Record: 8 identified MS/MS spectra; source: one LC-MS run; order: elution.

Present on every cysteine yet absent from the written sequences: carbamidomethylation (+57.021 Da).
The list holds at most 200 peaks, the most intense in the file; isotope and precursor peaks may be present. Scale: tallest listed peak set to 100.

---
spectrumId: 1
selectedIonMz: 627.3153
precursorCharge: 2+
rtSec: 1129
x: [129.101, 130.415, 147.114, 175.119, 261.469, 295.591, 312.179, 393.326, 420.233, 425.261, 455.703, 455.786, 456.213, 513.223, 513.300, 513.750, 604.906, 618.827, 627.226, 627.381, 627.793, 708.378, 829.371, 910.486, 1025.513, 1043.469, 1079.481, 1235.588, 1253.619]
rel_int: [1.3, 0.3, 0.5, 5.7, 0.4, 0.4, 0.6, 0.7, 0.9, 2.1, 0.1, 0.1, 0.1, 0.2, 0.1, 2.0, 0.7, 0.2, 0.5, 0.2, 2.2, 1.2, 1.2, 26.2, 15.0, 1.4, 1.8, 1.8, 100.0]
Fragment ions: y1 = 175.119, y2 = 312.179, y3 = 425.261, y7 = 910.486, y8 = 1025.513, b7 = 829.371, parent = 1253.619
Sequence: IDDAREELHR, probability 0.90
Intensity explained: 90% | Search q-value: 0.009 | Observed mass: 1252.616 Da

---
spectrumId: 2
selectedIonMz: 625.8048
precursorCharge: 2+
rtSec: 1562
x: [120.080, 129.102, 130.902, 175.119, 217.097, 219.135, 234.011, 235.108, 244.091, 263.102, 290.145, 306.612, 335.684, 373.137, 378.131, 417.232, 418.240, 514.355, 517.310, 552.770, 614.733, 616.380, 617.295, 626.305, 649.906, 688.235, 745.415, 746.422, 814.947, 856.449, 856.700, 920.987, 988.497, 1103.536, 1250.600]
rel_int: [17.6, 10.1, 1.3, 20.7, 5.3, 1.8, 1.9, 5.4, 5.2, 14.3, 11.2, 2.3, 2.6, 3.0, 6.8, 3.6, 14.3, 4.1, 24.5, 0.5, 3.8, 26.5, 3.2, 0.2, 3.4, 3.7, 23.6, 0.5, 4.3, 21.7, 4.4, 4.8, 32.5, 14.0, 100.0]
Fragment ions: y1 = 175.119, y2 = 290.145, y3 = 418.240, y4 = 517.310, y5 = 616.380, y6 = 745.415, y8 = 988.497, y9 = 1103.536, b2 = 263.102, b3 = 378.131, y7-NH3 = 856.449, a2 = 235.108, parent-NH3²⁺ = 617.295, parent = 1250.600, internal DQ = 244.091, internal DQE = 373.137, immonium F = 120.080, y6 iso1 = 746.422
Sequence: FDDQEVVKDR, probability 0.99
Intensity explained: 86% | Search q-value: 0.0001 | Observed mass: 1249.595 Da

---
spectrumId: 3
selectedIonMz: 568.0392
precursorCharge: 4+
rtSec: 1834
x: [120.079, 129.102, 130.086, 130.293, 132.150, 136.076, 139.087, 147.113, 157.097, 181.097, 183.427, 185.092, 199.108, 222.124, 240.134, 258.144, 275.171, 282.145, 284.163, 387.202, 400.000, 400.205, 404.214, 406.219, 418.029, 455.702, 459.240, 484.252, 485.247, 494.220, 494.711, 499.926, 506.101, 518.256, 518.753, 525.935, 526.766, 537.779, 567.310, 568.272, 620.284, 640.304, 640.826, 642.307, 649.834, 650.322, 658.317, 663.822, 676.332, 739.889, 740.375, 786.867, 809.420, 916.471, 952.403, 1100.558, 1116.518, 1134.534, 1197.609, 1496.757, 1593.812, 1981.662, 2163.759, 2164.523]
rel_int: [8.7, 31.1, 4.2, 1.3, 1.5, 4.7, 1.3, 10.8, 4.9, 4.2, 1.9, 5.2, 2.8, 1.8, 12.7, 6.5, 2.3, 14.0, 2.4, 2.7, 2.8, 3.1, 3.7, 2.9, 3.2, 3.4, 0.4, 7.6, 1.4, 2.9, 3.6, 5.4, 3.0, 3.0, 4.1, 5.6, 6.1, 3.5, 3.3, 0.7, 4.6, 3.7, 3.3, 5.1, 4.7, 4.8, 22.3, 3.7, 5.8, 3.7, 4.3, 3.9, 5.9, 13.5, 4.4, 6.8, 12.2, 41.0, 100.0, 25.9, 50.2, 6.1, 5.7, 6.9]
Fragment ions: y1 = 147.113, y2 = 275.171, y3 = 404.214, y5 = 620.284, y8 = 916.471, y10 = 1100.558, y11 = 1197.609, y12²⁺ = 649.834, y14 = 1496.757, y15 = 1593.812, b2 = 258.144, b6 = 676.332, b7²⁺ = 387.202, y1-H2O = 129.102, y1-NH3 = 130.086, y12-H2O²⁺ = 640.826, y14-H2O²⁺ = 739.889, y14-NH3²⁺ = 740.375, b2-H2O = 240.134, b4-H2O = 484.252, b4-NH3 = 485.247, b6-H2O = 658.317, internal PS-CO = 157.097, internal PT-H2O = 181.097, internal PS = 185.092, internal PT = 199.108, internal SPP = 282.145, internal PAKTDE = 642.307, immonium F = 120.079
Sequence: EKFPSSPPTTPPSPAKTDEQK, probability 0.99
Intensity explained: 69% | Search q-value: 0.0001 | Observed mass: 2268.128 Da

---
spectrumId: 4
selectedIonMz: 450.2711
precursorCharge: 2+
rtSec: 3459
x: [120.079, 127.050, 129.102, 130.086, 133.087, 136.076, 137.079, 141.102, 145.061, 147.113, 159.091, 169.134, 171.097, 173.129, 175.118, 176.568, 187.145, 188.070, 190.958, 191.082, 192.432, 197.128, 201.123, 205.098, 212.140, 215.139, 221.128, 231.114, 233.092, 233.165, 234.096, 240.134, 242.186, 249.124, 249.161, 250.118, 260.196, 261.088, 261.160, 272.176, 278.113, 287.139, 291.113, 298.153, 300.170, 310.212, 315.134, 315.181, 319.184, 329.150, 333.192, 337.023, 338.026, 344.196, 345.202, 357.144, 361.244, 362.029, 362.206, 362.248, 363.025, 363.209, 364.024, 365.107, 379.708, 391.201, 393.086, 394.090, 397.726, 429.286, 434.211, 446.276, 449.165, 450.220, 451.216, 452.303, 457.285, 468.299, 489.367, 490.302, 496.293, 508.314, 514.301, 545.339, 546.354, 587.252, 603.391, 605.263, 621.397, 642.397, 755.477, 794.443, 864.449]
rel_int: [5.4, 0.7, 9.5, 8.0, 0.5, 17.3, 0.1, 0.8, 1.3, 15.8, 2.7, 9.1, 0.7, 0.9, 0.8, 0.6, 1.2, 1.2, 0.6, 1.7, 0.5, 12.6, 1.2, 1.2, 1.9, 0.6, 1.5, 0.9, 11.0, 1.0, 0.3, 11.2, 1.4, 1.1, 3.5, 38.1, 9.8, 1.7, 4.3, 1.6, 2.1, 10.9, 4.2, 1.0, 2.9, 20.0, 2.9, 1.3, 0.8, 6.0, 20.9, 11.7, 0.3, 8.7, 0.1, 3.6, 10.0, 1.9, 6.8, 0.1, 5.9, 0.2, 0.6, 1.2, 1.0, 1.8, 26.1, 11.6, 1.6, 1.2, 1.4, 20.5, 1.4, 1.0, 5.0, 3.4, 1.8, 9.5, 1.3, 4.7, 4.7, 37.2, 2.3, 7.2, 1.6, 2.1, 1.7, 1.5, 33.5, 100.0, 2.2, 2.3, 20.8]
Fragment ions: y1 = 147.113, y2 = 333.192, y3 = 446.276, y4 = 545.339, y5 = 642.397, y6 = 755.477, b2 = 145.061, y1-H2O = 129.102, y1-NH3 = 130.086, y2-H2O = 315.181, b2-H2O = 127.050, b3-H2O = 240.134, internal IPV = 310.212, internal PVLW = 496.293, immonium W = 159.091
Sequence: GSIPVLWK, probability 0.99
Intensity explained: 37% | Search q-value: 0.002 | Observed mass: 898.528 Da

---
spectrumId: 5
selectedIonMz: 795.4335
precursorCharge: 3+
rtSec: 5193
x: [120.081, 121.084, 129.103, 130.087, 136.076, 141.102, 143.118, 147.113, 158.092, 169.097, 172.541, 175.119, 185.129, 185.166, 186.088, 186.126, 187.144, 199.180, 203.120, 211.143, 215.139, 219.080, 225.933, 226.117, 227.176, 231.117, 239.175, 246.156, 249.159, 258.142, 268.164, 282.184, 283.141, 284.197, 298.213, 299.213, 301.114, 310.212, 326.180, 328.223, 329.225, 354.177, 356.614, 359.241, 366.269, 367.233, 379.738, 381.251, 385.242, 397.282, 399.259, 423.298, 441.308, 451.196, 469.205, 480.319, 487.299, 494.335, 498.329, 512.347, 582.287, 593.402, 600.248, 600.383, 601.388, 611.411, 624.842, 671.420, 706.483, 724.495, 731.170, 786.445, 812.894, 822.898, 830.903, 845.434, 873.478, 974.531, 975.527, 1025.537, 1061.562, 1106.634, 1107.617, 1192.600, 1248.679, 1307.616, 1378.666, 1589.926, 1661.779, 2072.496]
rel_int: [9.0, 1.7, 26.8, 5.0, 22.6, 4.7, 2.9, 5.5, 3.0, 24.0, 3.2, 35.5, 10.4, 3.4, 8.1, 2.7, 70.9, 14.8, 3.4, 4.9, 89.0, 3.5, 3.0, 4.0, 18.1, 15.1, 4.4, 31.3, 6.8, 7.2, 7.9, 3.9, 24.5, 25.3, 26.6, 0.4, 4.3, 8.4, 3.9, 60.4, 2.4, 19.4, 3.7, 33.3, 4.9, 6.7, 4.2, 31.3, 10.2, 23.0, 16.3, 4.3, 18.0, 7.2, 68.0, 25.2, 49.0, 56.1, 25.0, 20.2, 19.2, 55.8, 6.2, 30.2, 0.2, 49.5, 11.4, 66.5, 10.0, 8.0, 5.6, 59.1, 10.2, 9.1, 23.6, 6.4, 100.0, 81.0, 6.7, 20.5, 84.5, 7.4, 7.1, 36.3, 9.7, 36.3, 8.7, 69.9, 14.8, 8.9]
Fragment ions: y1 = 175.119, y2 = 246.156, y3 = 359.241, y4 = 487.299, y5 = 600.383, y6 = 671.420, y7 = 786.445, y8 = 873.478, y9 = 974.531, y10 = 1061.562, y11 = 1192.600, y12 = 1307.616, y13 = 1378.666, y16²⁺ = 830.903, b2 = 215.139, b3 = 328.223, b4 = 441.308, b5 = 512.347, b6 = 611.411, b7 = 724.495, y1-NH3 = 158.092, b3-H2O = 310.212, b4-H2O = 423.298, b5-H2O = 494.335, b6-H2O = 593.402, b7-H2O = 706.483, a2 = 187.144, internal PA-CO = 141.102, internal PA = 169.097, internal LA = 185.129, internal AN = 186.088, internal II-CO = 199.180, internal LP = 211.143, internal MS = 219.080, internal II = 227.176, internal LPA = 282.184, internal PAN = 283.141, internal LAV = 284.197, internal ILA = 298.213, internal NAD = 301.114, internal PANA = 354.177, internal AVLP = 381.251, internal ILAV = 397.282, internal PANAD = 469.205, internal PANADM = 600.248, internal ILA iso1 = 299.213, b3 iso1 = 329.225, y5 iso1 = 601.388, y9 iso1 = 975.527
Sequence: TIILAVLPANADMSTSDALQIAR, probability 0.99
Intensity explained: 77% | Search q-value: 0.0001 | Observed mass: 2383.279 Da

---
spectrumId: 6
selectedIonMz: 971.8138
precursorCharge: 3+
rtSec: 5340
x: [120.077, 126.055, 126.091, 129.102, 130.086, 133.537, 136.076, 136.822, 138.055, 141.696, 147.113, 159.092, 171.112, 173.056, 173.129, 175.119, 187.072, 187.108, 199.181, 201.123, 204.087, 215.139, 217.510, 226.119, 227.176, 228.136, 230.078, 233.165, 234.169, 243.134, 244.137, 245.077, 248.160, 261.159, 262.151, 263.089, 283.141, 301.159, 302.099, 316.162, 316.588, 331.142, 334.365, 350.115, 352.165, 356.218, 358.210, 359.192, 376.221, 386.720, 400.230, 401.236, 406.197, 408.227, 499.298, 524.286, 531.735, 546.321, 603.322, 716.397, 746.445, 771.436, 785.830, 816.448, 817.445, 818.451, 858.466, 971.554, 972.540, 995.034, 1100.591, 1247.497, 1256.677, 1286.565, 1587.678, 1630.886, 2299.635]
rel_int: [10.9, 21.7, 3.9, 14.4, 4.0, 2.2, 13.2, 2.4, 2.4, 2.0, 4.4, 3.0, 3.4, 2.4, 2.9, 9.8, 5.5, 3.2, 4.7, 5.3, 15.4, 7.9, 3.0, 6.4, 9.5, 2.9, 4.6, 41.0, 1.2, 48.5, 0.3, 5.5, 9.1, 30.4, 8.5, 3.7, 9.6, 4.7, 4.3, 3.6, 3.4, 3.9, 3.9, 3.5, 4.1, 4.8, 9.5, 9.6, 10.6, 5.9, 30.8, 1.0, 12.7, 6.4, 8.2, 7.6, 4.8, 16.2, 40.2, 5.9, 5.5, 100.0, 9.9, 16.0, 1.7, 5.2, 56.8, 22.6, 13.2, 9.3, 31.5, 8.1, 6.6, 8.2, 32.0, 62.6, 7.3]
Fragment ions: y1 = 147.113, y2 = 248.160, y3 = 376.221, y5 = 546.321, y7 = 771.436, y8 = 858.466, y10 = 1100.591, b2 = 261.159, b3 = 408.227, b14 = 1587.678, y1-H2O = 129.102, y1-NH3 = 130.086, y3-H2O = 358.210, y3-NH3 = 359.192, b14-NH3²⁺ = 785.830, a2 = 233.165, internal GI = 171.112, internal DG = 173.056, internal IS-CO = 173.129, internal GE = 187.072, internal IL-CO = 199.181, internal IS = 201.123, internal EI-CO = 215.139, internal PQ = 226.119, internal IL = 227.176, internal DN = 230.078, internal EI = 243.134, internal PQG = 283.141, internal DGE = 302.099, internal FFG = 352.165, internal EIL = 356.218, internal PQGIQ = 524.286, a2 iso1 = 234.169, internal EI iso1 = 244.137
Sequence: IFFGAFKDDNMDGEILEISPQGIQTK, probability 0.90
Intensity explained: 56% | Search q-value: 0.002 | Observed mass: 2912.420 Da

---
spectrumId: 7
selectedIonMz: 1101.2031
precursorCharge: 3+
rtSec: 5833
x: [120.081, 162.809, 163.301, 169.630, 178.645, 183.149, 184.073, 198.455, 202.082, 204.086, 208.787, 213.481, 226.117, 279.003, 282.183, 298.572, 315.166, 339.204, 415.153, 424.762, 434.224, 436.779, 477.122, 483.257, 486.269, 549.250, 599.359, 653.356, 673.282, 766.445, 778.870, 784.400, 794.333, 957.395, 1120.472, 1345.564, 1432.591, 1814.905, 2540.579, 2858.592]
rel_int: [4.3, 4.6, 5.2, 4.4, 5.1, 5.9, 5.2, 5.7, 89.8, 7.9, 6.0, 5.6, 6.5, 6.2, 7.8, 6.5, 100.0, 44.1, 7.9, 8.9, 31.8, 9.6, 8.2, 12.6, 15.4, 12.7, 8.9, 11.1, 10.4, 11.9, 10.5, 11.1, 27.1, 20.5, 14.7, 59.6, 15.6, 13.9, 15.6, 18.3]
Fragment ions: y4 = 434.224, y5 = 549.250, y7 = 794.333, y8 = 957.395, y9 = 1120.472, y11 = 1345.564, y11²⁺ = 673.282, y12 = 1432.591, b2 = 202.082, b3 = 315.166, b2-H2O = 184.073, b8-H2O = 784.400, internal PQ = 226.117, internal PLQ = 339.204, internal PLQF = 486.269, immonium F = 120.081
Sequence: SNLIGMSVLPLQFINNQSPQYYNMDGTEK, probability 0.90
Intensity explained: 69% | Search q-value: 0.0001 | Observed mass: 3300.587 Da

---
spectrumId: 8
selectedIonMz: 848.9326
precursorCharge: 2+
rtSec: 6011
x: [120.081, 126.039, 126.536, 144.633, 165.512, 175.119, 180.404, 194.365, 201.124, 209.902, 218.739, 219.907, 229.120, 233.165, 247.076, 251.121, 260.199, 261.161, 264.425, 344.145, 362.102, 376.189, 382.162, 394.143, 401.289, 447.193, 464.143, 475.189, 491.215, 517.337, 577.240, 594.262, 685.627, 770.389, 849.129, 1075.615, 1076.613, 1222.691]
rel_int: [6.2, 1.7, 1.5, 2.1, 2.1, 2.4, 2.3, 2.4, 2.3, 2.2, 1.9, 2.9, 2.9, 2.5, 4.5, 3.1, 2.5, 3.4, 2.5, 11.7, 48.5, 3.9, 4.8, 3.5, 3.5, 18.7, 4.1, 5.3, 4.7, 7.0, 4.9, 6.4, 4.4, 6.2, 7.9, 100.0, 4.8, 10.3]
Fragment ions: y2 = 260.199, y5 = 517.337, y10 = 1075.615, y11 = 1222.691, b2 = 247.076, b3 = 362.102, b4 = 475.189, a4 = 447.193, internal SI = 201.124, internal DL = 229.120, internal LF-CO = 233.165, internal LF = 261.161, internal DDL = 344.145, internal DLF = 376.189, internal DDLF = 491.215, immonium F = 120.081, y10 iso1 = 1076.613
Sequence: MDDLFPNSIFSGLLK, probability 0.90
Intensity explained: 77% | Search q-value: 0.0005 | Observed mass: 1695.851 Da

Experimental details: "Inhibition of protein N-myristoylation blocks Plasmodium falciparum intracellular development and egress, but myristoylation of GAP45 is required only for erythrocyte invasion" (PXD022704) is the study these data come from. The sample comes from Plasmodium falciparum 3D7. Experimental condition: strain: 3D7; material: schizont-stage parasites (saponin-lysed infected erythrocytes); treatment: vehicle (DMSO); time: 11 hours labelling, 34 to 45 hours post-invasion; medium: RPMI 1640 with Albumax II; extract: YnMyr-labelled proteins, neutravidin enriched. Digest: trypsin. The instrument in this experiment was Q Exactive.